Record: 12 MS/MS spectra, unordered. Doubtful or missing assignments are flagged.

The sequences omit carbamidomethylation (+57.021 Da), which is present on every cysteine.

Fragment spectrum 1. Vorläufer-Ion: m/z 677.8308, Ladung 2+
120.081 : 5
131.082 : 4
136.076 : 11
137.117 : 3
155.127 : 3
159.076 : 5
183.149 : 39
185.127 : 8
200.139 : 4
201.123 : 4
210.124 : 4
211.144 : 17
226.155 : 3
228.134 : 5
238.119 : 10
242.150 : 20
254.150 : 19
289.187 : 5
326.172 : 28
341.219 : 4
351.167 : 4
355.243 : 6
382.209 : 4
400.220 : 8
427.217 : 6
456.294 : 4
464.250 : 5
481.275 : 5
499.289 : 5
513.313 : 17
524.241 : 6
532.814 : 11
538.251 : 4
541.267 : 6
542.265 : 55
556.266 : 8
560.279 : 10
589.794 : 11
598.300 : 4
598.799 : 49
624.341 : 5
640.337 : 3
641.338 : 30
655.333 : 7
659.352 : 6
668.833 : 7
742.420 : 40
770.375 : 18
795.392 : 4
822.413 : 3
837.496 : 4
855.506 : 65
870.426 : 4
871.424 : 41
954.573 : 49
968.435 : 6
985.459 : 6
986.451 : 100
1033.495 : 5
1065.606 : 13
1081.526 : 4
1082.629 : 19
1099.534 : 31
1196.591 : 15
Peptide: GTPLDTEVPMER(+10) (almost certain)
Modifications: a heavy SILAC label on R12
Calculated monoisotopic mass: 1353.6474 Da
Bonds covered: 8 of 11
Protein match: Pyruvate carboxylase, mitochondrial (PC, P11498)
Position in protein: 819-830
Assigned peaks: 185.127 (y1); 542.265 (y4); 641.338 (y5); 770.375 (y6); 871.424 (y7); 986.451 (y8); 1099.534 (y9); 1196.591 (y10); 598.799 (y10(2+)); 159.076 (b2); 968.435 (y8-H2O); 1081.526 (y9-H2O); 541.267 (y9-H2O(2+)); 589.794 (y10-H2O(2+)); 238.119 (b3-H2O); 795.392 (b8-H2O); 131.082 (a2); 228.134 (a3); 668.833 (parent-H2O(2+)); 183.149 (int PL-CO); 211.144 (int PL); 326.172 (int PLD); 427.217 (int TPLD); 556.266 (int PLDTE); 655.333 (int PLDTEV)

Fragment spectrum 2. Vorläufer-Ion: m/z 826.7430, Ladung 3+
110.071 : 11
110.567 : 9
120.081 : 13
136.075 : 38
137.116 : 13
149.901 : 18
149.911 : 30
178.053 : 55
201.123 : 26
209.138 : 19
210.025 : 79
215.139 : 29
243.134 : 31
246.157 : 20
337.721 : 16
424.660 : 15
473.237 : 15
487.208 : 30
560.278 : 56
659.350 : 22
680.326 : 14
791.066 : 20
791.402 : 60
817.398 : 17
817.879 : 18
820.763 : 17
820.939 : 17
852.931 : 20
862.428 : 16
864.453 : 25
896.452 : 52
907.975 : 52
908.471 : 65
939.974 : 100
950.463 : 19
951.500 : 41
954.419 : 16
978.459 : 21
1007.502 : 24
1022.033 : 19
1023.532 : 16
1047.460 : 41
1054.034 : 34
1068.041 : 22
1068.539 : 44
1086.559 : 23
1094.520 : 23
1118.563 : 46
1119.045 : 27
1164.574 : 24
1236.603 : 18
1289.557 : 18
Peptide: LEEDISSSM(ox)TNSTAASRPPVTLR (about even)
Assigned peaks: 852.931 (y16(2+)); 896.452 (y17(2+)); 939.974 (y18(2+)); 1054.034 (y20(2+)); 1118.563 (y21(2+)); 243.134 (b2); 487.208 (b4); 820.939 (y16-CH4SO(2+)); 864.453 (y17-CH4SO(2+)); 907.975 (y18-CH4SO(2+)); 1022.033 (y20-CH4SO(2+)); 215.139 (a2); 908.471 (y18-CH4SO(2+) iso1)

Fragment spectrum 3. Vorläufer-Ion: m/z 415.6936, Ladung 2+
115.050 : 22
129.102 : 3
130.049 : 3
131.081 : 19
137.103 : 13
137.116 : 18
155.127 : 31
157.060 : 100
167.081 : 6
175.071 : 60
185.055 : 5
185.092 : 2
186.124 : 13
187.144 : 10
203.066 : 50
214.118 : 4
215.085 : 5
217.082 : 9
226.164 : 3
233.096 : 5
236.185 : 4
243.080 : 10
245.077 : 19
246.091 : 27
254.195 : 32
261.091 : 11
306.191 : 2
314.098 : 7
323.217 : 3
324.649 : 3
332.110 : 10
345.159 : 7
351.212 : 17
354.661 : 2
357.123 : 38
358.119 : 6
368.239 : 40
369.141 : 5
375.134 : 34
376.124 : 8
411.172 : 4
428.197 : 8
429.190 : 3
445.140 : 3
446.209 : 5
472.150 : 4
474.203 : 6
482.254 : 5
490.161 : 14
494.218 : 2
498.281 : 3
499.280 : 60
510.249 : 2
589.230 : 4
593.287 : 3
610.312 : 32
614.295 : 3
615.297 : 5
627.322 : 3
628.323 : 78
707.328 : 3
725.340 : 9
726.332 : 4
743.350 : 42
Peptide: SDEMNVK(+8) (almost certain)
Modifications: a heavy SILAC label on K7
Calculated monoisotopic mass: 829.3731 Da
Bonds covered: 6 of 6
Protein match: Myosin light polypeptide 6 (MYL6, P60660)
Position in protein: 57-63
Assigned peaks: 155.127 (y1); 254.195 (y2); 368.239 (y3); 499.280 (y4); 628.323 (y5); 743.350 (y6); 203.066 (b2); 332.110 (b3); 137.116 (y1-H2O); 236.185 (y2-H2O); 351.212 (y3-NH3); 482.254 (y4-NH3); 610.312 (y5-H2O); 725.340 (y6-H2O); 185.055 (b2-H2O); 314.098 (b3-H2O); 445.140 (b4-H2O); 175.071 (a2); 186.124 (int NV-CO); 214.118 (int NV); 217.082 (int DE-CO); 233.096 (int EM-CO); 243.080 (int EM-H2O); 245.077 (int DE); 246.091 (int MN); 261.091 (int EM); 345.159 (int MNV); 357.123 (int EMN-H2O); 375.134 (int EMN); 474.203 (int EMNV); 490.161 (int DEMN)

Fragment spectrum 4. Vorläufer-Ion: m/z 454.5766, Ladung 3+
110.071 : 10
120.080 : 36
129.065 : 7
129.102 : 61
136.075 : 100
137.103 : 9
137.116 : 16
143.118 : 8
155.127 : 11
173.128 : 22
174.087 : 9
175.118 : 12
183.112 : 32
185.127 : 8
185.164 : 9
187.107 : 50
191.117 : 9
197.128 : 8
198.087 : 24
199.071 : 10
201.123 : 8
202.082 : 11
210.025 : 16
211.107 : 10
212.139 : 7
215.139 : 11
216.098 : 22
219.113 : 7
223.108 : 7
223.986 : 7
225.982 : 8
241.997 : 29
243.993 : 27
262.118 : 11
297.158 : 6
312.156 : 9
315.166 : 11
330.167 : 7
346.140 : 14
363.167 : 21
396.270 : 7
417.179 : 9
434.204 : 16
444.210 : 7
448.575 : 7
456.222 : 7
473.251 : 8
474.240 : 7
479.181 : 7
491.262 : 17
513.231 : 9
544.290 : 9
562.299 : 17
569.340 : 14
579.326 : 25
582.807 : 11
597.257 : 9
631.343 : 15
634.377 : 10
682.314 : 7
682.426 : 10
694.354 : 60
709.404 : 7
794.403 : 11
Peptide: QVEEELTHLQK(+8) (less likely)
Assigned peaks: 155.127 (y1); 396.270 (y3); 634.377 (y5); 137.116 (y1-H2O); 211.107 (b2-NH3); 597.257 (b5-H2O); 448.575 (parent-H2O(3+)); 110.071 (Imm-H)

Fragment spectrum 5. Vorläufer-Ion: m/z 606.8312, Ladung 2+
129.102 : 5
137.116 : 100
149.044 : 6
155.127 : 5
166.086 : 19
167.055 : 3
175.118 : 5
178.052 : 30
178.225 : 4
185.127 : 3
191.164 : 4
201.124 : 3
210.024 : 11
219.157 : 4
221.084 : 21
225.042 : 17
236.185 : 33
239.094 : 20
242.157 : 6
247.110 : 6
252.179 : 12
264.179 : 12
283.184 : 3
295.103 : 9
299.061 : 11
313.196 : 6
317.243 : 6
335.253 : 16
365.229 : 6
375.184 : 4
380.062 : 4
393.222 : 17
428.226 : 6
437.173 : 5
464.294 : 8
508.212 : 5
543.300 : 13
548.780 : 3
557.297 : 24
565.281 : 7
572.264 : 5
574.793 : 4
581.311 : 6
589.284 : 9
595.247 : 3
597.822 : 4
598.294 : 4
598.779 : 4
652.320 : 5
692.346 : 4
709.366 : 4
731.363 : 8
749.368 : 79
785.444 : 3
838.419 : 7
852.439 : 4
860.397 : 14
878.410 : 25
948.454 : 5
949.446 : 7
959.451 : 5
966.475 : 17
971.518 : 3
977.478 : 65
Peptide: VK(+8)VEPSHDASK(+8) (almost certain)
Modifications: a heavy SILAC label on K2 and a heavy SILAC label on K11
Calculated monoisotopic mass: 1211.6481 Da
Bonds covered: 10 of 10
Protein match: Filamin-A (FLNA, P21333)
Position in protein: 864-874
Assigned peaks: 155.127 (y1); 242.157 (y2); 313.196 (y3); 428.226 (y4); 565.281 (y5); 652.320 (y6); 749.368 (y7); 375.184 (y7(2+)); 878.410 (y8); 977.478 (y9); 557.297 (y10(2+)); 236.185 (b2); 335.253 (b3); 464.294 (b4); 785.444 (b7); 393.222 (b7(2+)); 971.518 (b9); 137.116 (y1-H2O); 731.363 (y7-H2O); 860.397 (y8-H2O); 959.451 (y9-H2O); 548.780 (y10-NH3(2+)); 219.157 (b2-NH3); 317.243 (b3-H2O); 597.822 (parent-H2O(2+)); 365.229 (int K(+8)VE); 508.212 (int PSHDA); 595.247 (int PSHDAS)

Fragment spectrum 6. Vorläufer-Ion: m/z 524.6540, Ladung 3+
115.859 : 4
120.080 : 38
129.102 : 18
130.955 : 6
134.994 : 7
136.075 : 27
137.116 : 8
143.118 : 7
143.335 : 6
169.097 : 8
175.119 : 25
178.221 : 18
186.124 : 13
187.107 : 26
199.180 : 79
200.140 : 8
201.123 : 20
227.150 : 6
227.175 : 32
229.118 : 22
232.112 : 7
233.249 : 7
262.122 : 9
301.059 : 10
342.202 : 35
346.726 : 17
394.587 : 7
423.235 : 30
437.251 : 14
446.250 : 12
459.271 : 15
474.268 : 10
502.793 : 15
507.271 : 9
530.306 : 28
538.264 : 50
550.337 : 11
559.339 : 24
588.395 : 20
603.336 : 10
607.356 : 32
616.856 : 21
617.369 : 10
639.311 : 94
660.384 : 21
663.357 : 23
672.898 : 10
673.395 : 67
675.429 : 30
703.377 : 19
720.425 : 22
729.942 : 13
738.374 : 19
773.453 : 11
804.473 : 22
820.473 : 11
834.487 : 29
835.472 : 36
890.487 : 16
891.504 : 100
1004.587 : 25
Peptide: IILDLISESPIK(+8)GR(+10) (almost certain)
Modifications: a heavy SILAC label on K12 and a heavy SILAC label on R14
Calculated monoisotopic mass: 1570.9413 Da
Bonds covered: 9 of 13
Protein match: Heterogeneous nuclear ribonucleoprotein K (HNRNPK, P61978)
Position in protein: 208-221
Assigned peaks: 588.395 (y5); 675.429 (y6); 804.473 (y7); 891.504 (y8); 446.250 (y8(2+)); 1004.587 (y9); 502.793 (y9(2+)); 559.339 (y10(2+)); 616.856 (y11(2+)); 673.395 (y12(2+)); 729.942 (y13(2+)); 227.175 (b2); 437.251 (y8-H2O(2+)); 550.337 (y10-H2O(2+)); 199.180 (a2); 342.202 (int ILD)

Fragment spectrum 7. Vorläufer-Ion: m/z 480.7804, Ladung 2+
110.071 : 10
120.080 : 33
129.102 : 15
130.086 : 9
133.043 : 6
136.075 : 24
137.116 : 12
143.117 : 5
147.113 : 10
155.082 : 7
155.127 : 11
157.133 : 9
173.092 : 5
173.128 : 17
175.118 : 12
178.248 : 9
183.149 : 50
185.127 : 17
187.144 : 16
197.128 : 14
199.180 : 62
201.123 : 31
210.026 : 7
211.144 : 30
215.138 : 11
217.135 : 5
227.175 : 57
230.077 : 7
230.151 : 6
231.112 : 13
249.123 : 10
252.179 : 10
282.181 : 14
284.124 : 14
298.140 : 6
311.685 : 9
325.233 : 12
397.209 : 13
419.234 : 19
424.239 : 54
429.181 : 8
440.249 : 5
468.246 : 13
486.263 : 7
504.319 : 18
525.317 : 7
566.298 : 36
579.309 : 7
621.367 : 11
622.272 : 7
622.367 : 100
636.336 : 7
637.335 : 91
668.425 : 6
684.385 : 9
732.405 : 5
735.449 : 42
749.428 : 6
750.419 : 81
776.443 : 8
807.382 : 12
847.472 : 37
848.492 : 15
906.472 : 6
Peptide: LPLAFAYR(+10) (almost certain)
Modifications: a heavy SILAC label on R8
Calculated monoisotopic mass: 959.5468 Da
Bonds covered: 5 of 7
Protein match: Citron Rho-interacting kinase (CIT, O14578)
Position in protein: 1828-1835
Assigned peaks: 185.127 (y1); 566.298 (y4); 637.335 (y5); 750.419 (y6); 847.472 (y7); 424.239 (y7(2+)); 211.144 (b2); 776.443 (b7); 183.149 (a2); 282.181 (int PLA); 120.080 (Imm-F); 136.075 (Imm-Y)

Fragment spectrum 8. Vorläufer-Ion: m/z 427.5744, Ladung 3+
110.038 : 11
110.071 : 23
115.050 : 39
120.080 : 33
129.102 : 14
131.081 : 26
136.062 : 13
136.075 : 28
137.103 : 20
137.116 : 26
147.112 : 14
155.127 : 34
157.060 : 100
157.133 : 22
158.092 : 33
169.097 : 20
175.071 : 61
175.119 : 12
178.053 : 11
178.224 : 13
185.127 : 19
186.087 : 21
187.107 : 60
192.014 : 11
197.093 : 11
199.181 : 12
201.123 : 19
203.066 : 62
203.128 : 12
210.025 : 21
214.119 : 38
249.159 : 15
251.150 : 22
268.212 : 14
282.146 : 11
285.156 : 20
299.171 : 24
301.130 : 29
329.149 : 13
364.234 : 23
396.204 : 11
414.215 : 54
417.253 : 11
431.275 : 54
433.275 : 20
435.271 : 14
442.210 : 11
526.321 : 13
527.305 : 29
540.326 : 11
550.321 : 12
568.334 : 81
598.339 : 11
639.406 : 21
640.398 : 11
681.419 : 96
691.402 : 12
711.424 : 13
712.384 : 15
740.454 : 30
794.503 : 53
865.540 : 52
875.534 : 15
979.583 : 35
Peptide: SDVNAIIHYLK(+8) (almost certain)
Modifications: a heavy SILAC label on K11
Calculated monoisotopic mass: 1279.7016 Da
Bonds covered: 9 of 10
Protein match: Antiviral innate immune response effector IFIT1 (IFIT1, P09914)
Position in protein: 394-404
Assigned peaks: 155.127 (y1); 268.212 (y2); 431.275 (y3); 568.334 (y4); 681.419 (y5); 794.503 (y6); 865.540 (y7); 433.275 (y7(2+)); 979.583 (y8); 203.066 (b2); 137.116 (y1-H2O); 550.321 (y4-H2O); 175.071 (a2); 285.156 (int VNA); 299.171 (int NAI); 329.149 (int DVN); 364.234 (int IIH); 414.215 (int IHY); 435.271 (int AIIH); 110.071 (Imm-H); 136.075 (Imm-Y)

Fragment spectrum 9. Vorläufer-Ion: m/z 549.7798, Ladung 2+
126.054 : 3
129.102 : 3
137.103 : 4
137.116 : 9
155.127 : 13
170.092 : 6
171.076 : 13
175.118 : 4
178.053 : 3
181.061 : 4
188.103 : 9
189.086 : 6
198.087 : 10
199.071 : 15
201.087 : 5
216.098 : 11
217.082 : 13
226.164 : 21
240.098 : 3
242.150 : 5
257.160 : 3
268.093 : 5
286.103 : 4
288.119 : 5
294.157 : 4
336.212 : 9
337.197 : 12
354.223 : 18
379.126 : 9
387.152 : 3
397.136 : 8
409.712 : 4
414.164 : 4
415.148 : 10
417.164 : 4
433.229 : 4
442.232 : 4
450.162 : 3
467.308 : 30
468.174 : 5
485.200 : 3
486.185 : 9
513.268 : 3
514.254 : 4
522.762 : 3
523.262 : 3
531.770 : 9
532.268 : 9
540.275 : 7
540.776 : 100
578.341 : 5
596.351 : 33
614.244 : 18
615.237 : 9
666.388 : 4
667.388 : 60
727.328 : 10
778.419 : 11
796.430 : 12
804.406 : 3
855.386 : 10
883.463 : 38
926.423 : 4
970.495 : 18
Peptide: QSSEAEIQAK(+8) (almost certain)
Modifications: a heavy SILAC label on K10
Calculated monoisotopic mass: 1097.5444 Da
Bonds covered: 9 of 9
Protein match: Plectin (PLEC, Q15149)
Position in protein: 1564-1573
Assigned peaks: 155.127 (y1); 226.164 (y2); 354.223 (y3); 467.308 (y4); 596.351 (y5); 667.388 (y6); 796.430 (y7); 883.463 (y8); 442.232 (y8(2+)); 970.495 (y9); 216.098 (b2); 137.116 (y1-H2O); 336.212 (y3-H2O); 337.197 (y3-NH3); 578.341 (y5-H2O); 778.419 (y7-H2O); 433.229 (y8-H2O(2+)); 198.087 (b2-H2O); 199.071 (b2-NH3); 286.103 (b3-NH3); 414.164 (b4-H2O); 415.148 (b4-NH3); 485.200 (b5-H2O); 486.185 (b5-NH3); 614.244 (b6-H2O); 727.328 (b7-H2O); 855.386 (b8-H2O); 926.423 (b9-H2O); 188.103 (a2); 540.776 (parent-H2O(2+)); 189.086 (int SE-CO); 201.087 (int EA); 217.082 (int SE); 242.150 (int IQ); 288.119 (int SEA); 417.164 (int SEAE)

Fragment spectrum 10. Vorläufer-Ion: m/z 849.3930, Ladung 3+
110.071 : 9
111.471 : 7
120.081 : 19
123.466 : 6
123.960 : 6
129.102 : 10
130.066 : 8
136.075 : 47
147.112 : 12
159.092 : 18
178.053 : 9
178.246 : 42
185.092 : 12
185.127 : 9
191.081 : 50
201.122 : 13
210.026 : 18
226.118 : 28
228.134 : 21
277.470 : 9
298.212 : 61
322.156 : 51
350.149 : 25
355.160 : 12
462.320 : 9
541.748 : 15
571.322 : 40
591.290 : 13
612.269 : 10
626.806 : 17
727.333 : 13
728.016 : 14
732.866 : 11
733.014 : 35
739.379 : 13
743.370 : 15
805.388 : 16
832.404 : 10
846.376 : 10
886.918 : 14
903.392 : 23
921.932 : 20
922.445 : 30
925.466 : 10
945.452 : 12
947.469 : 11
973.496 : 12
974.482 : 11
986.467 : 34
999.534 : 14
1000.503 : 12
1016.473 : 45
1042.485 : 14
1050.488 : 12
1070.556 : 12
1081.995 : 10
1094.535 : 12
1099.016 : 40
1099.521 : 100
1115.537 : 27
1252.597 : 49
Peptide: YWPQEAGEYAVHVLCNSEDIR(+10) (almost certain)
Modifications: a heavy SILAC label on R21
Calculated monoisotopic mass: 2545.1571 Da
Bonds covered: 10 of 20
Protein match: Filamin-A (FLNA, P21333)
Position in protein: 635-655
Assigned peaks: 185.127 (y1); 298.212 (y2); 903.392 (y7); 1016.473 (y8); 1115.537 (y9); 1252.597 (y10); 626.806 (y10(2+)); 921.932 (y16(2+)); 986.467 (y17(2+)); 1050.488 (y18(2+)); 1099.016 (y19(2+)); 733.014 (y19(3+)); 350.149 (b2); 322.156 (a2); 355.160 (int PQE); 110.071 (Imm-H); 136.075 (Imm-Y); 159.092 (Imm-W); 1099.521 (y19(2+) iso1)

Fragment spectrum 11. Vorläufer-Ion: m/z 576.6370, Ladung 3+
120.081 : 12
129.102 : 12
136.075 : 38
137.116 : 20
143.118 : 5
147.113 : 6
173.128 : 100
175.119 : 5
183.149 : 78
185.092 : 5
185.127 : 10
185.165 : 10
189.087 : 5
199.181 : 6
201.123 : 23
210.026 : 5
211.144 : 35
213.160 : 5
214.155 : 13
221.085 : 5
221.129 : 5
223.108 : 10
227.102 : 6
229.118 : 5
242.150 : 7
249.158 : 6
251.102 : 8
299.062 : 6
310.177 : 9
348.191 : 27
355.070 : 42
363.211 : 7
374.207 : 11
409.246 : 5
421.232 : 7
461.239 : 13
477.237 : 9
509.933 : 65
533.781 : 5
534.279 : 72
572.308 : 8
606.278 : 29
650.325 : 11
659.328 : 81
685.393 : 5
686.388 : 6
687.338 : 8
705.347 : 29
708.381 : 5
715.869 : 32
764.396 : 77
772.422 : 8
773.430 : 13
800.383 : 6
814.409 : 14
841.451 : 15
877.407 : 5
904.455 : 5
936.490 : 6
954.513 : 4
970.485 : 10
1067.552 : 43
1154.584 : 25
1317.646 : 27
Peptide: SLPIYSPEK(+8)VEEYR(+10) (almost certain)
Modifications: a heavy SILAC label on K9 and a heavy SILAC label on R14
Calculated monoisotopic mass: 1726.8897 Da
Bonds covered: 11 of 13
Protein match: Unconventional myosin-Ib (MYO1B, O43795)
Position in protein: 60-73
Assigned peaks: 185.127 (y1); 348.191 (y2); 477.237 (y3); 606.278 (y4); 705.347 (y5); 841.451 (y6); 421.232 (y6(2+)); 1067.552 (y8); 534.279 (y8(2+)); 1154.584 (y9); 1317.646 (y10); 659.328 (y10(2+)); 715.869 (y11(2+)); 764.396 (y12(2+)); 509.933 (y12(3+)); 201.123 (b2); 687.338 (y5-H2O); 650.325 (y10-H2O(2+)); 173.128 (a2); 183.149 (int LP-CO); 185.092 (int SP); 211.144 (int LP); 223.108 (int YS-CO); 227.102 (int PE); 229.118 (int VE); 251.102 (int YS); 363.211 (int PEK(+8)); 374.207 (int PIY); 461.239 (int PIYS); 136.075 (Imm-Y)

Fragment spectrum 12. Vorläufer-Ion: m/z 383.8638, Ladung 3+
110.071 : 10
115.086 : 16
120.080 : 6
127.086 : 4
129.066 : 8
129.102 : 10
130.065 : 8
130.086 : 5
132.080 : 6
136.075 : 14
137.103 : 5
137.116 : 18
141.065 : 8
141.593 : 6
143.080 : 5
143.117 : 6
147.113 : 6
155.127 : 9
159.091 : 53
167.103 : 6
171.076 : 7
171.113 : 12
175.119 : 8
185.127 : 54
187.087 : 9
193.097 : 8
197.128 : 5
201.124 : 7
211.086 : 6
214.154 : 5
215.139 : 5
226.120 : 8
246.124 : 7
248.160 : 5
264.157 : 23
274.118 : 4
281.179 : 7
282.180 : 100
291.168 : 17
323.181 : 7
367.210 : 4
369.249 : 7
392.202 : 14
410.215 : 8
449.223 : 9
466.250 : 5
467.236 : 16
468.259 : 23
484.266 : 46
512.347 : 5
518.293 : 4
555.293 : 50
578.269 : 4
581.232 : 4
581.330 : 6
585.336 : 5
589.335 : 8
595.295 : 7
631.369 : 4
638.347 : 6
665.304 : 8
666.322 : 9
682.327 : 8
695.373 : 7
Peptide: K(+8)GESGQSWPR(+10) (almost certain)
Modifications: a heavy SILAC label on K1 and a heavy SILAC label on R10
Calculated monoisotopic mass: 1148.5693 Da
Bonds covered: 7 of 9
Protein match: Prostaglandin E synthase 3 (PTGES3, Q15185)
Position in protein: 79-88
Assigned peaks: 185.127 (y1); 282.180 (y2); 141.593 (y2(2+)); 468.259 (y3); 555.293 (y4); 323.181 (b3); 410.215 (b4); 467.236 (b5); 595.295 (b6); 682.327 (b7); 226.120 (y3-NH3(2+)); 666.322 (y5-NH3); 392.202 (b4-H2O); 449.223 (b5-H2O); 578.269 (b6-NH3); 665.304 (b7-NH3); 246.124 (int SW-CO); 274.118 (int SW); 159.091 (Imm-W)

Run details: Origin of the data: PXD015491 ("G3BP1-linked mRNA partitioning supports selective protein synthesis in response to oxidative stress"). The biological source of the sample is Homo sapiens. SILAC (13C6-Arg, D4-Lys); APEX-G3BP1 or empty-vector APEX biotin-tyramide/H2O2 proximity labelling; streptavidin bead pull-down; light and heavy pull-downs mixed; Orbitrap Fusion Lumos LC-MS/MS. Experimental condition: strain: PC-3; material: cells; extract: streptavidin pull-down of APEX-biotinylated proteins; silac mix: light empty-vector APEX control and heavy APEX-G3BP1. Cleavage enzyme: trypsin. Run on Orbitrap Fusion Lumos, fragmented with HCD.